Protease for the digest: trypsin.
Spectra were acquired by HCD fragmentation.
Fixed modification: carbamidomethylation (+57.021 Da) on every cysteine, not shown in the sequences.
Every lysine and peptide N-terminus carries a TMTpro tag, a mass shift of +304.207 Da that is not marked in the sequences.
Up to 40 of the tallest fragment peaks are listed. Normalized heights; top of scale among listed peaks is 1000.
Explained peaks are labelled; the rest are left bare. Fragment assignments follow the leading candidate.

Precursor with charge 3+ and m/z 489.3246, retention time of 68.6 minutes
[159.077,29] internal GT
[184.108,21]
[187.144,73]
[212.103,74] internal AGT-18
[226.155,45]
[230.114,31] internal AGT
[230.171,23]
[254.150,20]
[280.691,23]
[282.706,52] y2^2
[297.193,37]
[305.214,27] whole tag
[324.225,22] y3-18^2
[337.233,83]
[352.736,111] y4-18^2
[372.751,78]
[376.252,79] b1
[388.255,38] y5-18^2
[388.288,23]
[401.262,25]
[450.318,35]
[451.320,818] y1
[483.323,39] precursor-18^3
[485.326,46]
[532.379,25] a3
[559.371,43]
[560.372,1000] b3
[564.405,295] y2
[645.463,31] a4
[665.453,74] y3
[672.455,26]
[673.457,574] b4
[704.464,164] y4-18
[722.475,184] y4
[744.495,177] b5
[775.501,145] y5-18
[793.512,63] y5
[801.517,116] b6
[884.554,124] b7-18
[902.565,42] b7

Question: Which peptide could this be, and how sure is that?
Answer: ALAIAGTLK
Estimated probability: 0.99
Competing matches: none found